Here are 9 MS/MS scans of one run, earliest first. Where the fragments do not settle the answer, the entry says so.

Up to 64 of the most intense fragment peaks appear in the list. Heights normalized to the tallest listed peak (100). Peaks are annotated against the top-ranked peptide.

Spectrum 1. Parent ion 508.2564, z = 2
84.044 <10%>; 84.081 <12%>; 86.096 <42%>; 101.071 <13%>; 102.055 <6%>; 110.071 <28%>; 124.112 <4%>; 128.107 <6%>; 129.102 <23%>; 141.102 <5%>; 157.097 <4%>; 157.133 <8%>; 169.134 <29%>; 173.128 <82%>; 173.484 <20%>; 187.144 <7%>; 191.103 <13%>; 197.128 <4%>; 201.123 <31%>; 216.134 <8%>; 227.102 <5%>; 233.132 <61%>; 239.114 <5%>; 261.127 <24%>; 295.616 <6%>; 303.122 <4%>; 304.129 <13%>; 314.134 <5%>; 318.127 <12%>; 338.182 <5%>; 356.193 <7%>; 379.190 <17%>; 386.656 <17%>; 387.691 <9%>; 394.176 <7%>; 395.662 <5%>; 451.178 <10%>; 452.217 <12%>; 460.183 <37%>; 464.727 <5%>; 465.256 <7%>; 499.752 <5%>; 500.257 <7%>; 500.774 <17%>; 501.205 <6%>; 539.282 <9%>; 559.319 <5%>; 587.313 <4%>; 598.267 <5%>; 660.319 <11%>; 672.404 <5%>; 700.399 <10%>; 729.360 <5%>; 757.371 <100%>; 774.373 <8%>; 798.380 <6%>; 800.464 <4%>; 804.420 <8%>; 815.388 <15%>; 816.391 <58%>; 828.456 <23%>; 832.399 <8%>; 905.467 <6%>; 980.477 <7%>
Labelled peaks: 356.19: y3 +HTV, 815.39: y8, 201.12: b2 +TV, 660.32: b7, 338.18: y3-H2O, 173.13: a2, 499.75: precursor-NH3++, 84.04: immonium E-H2O, 102.06: immonium E, 110.07: immonium H
Candidates, best first: {"TVSSEGVHTV": 0.60}

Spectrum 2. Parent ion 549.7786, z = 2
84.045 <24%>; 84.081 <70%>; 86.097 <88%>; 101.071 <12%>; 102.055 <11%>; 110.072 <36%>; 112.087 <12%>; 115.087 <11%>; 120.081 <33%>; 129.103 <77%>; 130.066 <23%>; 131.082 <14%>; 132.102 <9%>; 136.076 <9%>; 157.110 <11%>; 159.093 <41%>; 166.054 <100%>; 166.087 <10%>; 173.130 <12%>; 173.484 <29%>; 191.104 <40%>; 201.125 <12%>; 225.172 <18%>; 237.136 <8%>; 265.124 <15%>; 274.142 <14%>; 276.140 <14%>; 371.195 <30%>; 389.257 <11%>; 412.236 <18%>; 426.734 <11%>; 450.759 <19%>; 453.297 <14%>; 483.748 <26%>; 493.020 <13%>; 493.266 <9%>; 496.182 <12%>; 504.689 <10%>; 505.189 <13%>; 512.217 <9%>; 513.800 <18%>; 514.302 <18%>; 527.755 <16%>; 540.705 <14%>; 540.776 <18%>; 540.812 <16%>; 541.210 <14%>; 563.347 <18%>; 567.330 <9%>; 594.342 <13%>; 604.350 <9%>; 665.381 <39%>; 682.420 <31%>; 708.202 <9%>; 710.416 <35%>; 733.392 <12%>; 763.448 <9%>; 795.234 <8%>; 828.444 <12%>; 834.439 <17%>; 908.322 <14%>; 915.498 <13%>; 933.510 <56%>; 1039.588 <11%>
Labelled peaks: 166.05: y1 +M(ox), 265.12: y2 +V, 389.26: b3 +KLF, 604.35: b5 +SQ, 733.39: b6 +E, 834.44: b7 +T, 933.51: b8 +V, 201.13: y2-CH4SO, 915.50: b8-H2O, 540.78: precursor-H2O++, 84.05: immonium E-H2O, 84.08: immonium K-NH3, 86.10: immonium L/I, 101.07: immonium Q, 102.06: immonium E, 120.08: immonium F
Candidates, best first: {"KLFSQETVM(ox)": 0.99}
Chemical formula: C48H79N11O16S; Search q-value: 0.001

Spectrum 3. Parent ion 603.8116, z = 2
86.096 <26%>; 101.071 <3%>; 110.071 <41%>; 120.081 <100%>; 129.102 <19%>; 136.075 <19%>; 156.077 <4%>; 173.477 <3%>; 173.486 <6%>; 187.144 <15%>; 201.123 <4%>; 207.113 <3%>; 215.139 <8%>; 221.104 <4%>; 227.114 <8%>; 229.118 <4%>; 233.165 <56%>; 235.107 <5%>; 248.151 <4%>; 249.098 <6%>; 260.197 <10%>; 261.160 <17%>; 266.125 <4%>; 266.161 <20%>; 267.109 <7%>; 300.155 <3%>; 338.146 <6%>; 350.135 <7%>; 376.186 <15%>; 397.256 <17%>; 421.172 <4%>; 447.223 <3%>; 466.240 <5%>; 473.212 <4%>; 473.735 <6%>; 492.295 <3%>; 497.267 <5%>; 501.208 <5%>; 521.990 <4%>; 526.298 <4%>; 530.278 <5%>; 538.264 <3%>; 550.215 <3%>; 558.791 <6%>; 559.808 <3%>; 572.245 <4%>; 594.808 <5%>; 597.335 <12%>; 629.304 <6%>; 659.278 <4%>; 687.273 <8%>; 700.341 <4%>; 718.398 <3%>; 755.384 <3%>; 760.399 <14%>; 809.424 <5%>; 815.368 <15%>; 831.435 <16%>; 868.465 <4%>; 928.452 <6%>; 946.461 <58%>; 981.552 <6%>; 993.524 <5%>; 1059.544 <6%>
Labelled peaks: 260.20: y2 +KL, 397.26: y3 +H, 526.30: y4 +E, 597.34: y5 +A, 760.40: y6 +Y, 831.44: y7 +A, 946.46: y8 +D, 473.74: y8++, 1059.54: y9 +L, 530.28: y9++, 261.16: b2 +FL, 376.19: b3 +D, 447.22: b4 +A, 538.26: b9++, 928.45: y8-H2O, 233.17: a2, 594.81: precursor-H2O++, 201.12: int(LD-CO), 207.11: int(AY-CO), 229.12: int(LD), 235.11: int(AY), 249.10: int(EH-H2O), 266.16: int(HK), 267.11: int(EH), 300.16: int(LDA), 338.15: int(AEH), 350.14: int(DAY), 421.17: int(DAYA), 466.24: int(AEHK), 501.21: int(YAEH), 86.10: immonium L/I, 110.07: immonium H, 120.08: immonium F, 136.08: immonium Y
Candidates, best first: {"FLDAYAEHKL": 0.99}
Chemical formula: C57H83N13O16; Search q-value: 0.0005
Looks chimeric with: TLFQHQIIHA/2 at m/z 604.33, with 215.14: b2, 227.11: y2, 718.40: y6, 755.38: b6, 868.47: b7, 981.55: b8, 993.52: y8

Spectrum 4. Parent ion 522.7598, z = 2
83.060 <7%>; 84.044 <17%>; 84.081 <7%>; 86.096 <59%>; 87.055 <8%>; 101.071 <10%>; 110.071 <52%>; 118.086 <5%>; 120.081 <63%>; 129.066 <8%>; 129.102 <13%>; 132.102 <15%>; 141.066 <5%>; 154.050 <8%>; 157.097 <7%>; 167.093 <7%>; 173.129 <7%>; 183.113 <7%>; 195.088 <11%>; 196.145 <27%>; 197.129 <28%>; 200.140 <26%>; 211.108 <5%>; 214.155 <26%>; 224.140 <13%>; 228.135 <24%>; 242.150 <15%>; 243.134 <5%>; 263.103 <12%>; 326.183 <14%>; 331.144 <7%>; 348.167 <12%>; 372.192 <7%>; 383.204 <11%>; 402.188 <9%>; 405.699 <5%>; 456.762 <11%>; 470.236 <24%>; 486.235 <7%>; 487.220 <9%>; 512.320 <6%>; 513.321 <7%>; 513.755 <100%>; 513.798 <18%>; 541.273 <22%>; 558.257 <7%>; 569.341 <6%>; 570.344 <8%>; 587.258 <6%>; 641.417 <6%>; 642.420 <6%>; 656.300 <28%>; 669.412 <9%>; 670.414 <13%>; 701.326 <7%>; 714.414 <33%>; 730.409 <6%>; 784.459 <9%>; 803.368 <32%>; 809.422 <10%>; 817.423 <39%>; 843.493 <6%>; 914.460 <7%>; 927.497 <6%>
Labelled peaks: 132.10: y1 +L, 326.18: y3 +HG, 383.20: y4 +G, 470.24: y5 +S, 541.27: y6 +A, 656.30: y7 +D, 803.37: y8 +F, 402.19: y8++, 242.15: b2 +QL, 224.14: b2-H2O, 372.19: b3-NH3, 486.24: b4-H2O, 487.22: b4-NH3, 558.26: b5-NH3, 701.33: b7-H2O, 101.07: a1, 214.16: a2, 513.76: precursor-H2O++, 167.09: int(GH-CO), 195.09: int(GH), 263.10: int(FD), 84.04: immonium Q-NH3, 86.10: immonium L/I, 110.07: immonium H, 120.08: immonium F
Candidates, best first: {"QLFDASGHGL": 0.99}
Chemical formula: C46H69N13O15; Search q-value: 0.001

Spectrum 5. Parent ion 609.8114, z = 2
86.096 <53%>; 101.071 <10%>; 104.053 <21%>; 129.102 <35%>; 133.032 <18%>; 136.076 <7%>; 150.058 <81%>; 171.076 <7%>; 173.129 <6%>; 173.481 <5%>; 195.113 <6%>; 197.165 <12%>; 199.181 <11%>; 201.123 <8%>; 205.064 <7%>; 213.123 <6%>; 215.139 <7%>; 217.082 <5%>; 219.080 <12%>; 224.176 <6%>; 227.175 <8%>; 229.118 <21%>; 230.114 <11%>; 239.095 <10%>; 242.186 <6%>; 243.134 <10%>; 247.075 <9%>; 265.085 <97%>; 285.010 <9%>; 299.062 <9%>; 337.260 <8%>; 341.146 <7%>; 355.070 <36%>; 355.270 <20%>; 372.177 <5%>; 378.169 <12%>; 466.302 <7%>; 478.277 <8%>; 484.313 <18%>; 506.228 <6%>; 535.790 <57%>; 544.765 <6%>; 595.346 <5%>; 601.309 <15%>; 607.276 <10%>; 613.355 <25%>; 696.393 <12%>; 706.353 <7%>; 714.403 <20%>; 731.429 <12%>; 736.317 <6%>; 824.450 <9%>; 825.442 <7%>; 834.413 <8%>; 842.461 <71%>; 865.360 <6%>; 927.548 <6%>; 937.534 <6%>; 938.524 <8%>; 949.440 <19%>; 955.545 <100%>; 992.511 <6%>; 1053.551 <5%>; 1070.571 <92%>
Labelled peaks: 706.35: y6, 834.41: y7 +Q, 949.44: y8 +D, 129.10: a2, 242.19: a3, 601.31: precursor-NH3++, 86.10: immonium L/I, 101.07: immonium Q, 104.05: immonium M
Candidates, best first: {"GVIDQDMATRL": 0.90}
Chemical formula: C50H87N15O18S; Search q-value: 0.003
Looks chimeric with: KLLEETQLDM/2 at m/z 610.32, with 150.06: y1, 265.09: y2, 355.27: b3, 378.17: y3, 484.31: b4, 506.23: y4, 607.28: y5, 613.36: b5, 714.40: b6, 736.32: y6, 842.46: b7, 865.36: y7, 955.55: b8, 1070.57: b9

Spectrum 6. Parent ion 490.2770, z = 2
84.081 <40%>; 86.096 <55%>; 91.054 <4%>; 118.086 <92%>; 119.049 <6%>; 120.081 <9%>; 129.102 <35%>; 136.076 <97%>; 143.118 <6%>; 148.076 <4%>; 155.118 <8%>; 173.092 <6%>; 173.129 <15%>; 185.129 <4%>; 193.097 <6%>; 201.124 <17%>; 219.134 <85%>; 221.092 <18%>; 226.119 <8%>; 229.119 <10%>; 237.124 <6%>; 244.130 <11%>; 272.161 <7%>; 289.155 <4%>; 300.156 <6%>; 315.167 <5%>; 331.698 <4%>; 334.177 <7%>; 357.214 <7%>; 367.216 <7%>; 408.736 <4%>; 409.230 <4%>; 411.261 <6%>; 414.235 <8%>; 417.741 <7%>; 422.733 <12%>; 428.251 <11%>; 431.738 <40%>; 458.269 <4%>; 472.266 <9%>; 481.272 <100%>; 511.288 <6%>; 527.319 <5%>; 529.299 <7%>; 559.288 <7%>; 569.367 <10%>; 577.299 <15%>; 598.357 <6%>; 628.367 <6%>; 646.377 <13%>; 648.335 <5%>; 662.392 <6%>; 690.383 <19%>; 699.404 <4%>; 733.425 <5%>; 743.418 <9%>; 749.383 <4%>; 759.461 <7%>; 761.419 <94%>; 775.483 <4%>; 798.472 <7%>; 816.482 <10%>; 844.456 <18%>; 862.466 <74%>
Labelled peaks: 118.09: y1 +V, 219.13: y2 +T, 646.38: y6, 759.46: y7 +I, 816.48: y8 +G, 221.09: b2 +YG, 334.18: b3 +I, 577.30: b5 +KD, 289.16: b5++, 690.38: b6 +L, 761.42: b7 +A, 862.47: b8 +T, 431.74: b8++, 201.12: y2-H2O, 272.16: y3-H2O, 628.37: y6-H2O, 798.47: y8-H2O, 559.29: b5-H2O, 844.46: b8-H2O, 422.73: b8-H2O++, 193.10: a2, 662.39: a6, 733.43: a7, 481.27: precursor-H2O++, 173.09: int(AT), 185.13: int(LA), 229.12: int(DL), 244.13: int(KD), 300.16: int(DLA), 357.21: int(IKD), 414.24: int(GIKD), 428.25: int(KDLA), 84.08: immonium K-NH3, 86.10: immonium L/I, 136.08: immonium Y
Candidates, best first: {"YGIKDLATV": 0.99}
Chemical formula: C45H74N10O14; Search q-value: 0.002

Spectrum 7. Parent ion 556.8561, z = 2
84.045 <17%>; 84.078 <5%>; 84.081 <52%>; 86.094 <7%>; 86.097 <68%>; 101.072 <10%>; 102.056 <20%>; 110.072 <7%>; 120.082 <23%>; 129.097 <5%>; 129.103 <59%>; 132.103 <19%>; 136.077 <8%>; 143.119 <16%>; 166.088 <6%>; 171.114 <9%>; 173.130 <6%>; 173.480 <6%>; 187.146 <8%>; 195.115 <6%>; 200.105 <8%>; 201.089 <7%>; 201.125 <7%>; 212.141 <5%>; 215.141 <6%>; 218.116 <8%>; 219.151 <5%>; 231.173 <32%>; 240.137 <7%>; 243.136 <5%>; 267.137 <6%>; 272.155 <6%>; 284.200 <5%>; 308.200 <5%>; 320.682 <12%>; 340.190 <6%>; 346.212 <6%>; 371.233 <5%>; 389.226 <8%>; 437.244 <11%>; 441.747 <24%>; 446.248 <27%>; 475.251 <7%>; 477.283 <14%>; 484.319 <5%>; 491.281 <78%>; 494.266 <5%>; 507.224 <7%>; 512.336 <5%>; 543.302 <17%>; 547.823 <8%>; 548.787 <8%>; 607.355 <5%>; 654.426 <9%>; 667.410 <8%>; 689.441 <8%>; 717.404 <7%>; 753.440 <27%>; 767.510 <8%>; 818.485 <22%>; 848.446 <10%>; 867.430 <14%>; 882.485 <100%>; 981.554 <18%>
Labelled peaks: 218.12: y2 +QA, 346.21: y3 +K, 171.11: b2 +GL, 284.20: b3 +L, 654.43: b6 +EKI, 767.51: b7 +I, 512.34: b9++ +KQ, 200.11: y2-H2O, 201.09: y2-NH3, 143.12: a2, 84.05: immonium E-H2O, 84.08: immonium K-NH3, 86.10: immonium L/I, 101.07: immonium Q, 102.06: immonium E
Candidates, best first: {"GLLEKIIKQA": 0.90}
Chemical formula: C51H93N13O14; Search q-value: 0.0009

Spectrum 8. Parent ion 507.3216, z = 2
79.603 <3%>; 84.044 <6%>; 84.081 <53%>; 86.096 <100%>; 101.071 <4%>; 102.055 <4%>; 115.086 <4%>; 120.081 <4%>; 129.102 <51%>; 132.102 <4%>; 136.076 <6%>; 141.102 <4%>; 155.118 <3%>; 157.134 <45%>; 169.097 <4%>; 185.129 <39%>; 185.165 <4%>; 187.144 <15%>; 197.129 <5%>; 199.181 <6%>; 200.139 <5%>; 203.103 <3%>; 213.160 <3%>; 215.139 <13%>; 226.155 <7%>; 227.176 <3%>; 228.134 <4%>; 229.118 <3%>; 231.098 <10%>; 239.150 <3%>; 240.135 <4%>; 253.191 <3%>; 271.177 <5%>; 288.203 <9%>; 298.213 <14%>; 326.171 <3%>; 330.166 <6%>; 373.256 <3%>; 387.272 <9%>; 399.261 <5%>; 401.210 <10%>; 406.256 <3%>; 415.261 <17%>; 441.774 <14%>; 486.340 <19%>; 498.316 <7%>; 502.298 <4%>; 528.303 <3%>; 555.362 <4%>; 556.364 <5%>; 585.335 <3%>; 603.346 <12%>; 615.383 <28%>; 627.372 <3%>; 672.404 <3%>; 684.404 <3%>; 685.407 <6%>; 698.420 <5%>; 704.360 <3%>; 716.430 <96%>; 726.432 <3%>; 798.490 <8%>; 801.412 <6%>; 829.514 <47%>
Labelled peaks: 132.10: y1 +L, 288.20: y2 +R, 387.27: y3 +V, 486.34: y4 +V, 615.38: y5 +E, 716.43: y6 +T, 829.51: y7 +I, 415.26: y7++, 185.13: b2 +AL, 298.21: b3 +I, 399.26: b4 +T, 528.30: b5 +E, 627.37: b6 +V, 441.77: b8++ +VR, 271.18: y2-NH3, 698.42: y6-H2O, 406.26: y7-H2O++, 157.13: a2, 498.32: precursor-H2O++, 187.14: int(IT-CO), 197.13: int(IT-H2O), 199.18: int(LI-CO), 203.10: int(TE-CO), 215.14: int(IT), 227.18: int(LI), 229.12: int(EV), 231.10: int(TE), 330.17: int(TEV), 84.04: immonium E-H2O, 86.10: immonium L/I, 102.06: immonium E
Candidates, best first: {"ALITEVVRL": 0.99}
Chemical formula: C46H84N12O13; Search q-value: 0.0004

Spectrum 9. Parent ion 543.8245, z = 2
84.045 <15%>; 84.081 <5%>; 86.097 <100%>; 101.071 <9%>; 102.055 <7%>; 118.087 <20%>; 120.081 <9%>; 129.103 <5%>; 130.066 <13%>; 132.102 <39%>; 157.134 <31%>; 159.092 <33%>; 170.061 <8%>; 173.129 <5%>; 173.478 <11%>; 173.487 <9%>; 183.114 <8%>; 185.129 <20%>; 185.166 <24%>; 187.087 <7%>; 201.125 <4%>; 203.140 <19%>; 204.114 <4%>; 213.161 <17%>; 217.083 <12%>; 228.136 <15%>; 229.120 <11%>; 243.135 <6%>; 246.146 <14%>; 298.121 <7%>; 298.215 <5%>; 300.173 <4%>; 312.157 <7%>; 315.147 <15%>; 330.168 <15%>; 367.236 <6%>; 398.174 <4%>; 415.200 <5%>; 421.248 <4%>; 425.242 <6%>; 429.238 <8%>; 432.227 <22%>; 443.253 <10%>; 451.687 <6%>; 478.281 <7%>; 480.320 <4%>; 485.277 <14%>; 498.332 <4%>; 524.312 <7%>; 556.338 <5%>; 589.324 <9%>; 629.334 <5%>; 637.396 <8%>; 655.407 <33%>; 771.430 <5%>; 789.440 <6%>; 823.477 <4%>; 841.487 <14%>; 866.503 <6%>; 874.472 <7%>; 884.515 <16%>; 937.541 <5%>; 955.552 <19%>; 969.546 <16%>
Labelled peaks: 132.10: y1 +I, 203.14: y2 +A, 589.32: y6, 789.44: y8 +SL, 185.13: b2 +AL, 298.22: b3 +L, 498.33: b5 +SL, 884.52: b9, 955.55: b10 +A, 771.43: y8-H2O, 367.24: b4-H2O, 480.32: b5-H2O, 866.50: b9-H2O, 937.54: b10-H2O, 157.13: a2, 84.05: immonium E-H2O, 86.10: immonium L/I, 102.06: immonium E
Candidates, best first: {"ALLSLSGLEAI": 0.95}
Chemical formula: C49H87N11O16; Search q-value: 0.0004
Looks chimeric with: VLSELLWQV/2 at m/z 543.81, with 118.09: y1, 213.16: b2, 246.15: y2, 429.24: b4, 432.23: y3, 655.41: b6, 841.49: b7, 874.47: y7, 969.55: b8

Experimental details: Sample origin: Homo sapiens. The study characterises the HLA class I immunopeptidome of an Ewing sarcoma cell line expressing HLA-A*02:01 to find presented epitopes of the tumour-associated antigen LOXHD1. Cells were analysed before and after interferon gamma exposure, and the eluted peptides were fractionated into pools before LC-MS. There was no protease digestion in this experiment. Spectra from Orbitrap Fusion, fragmentation method HCD.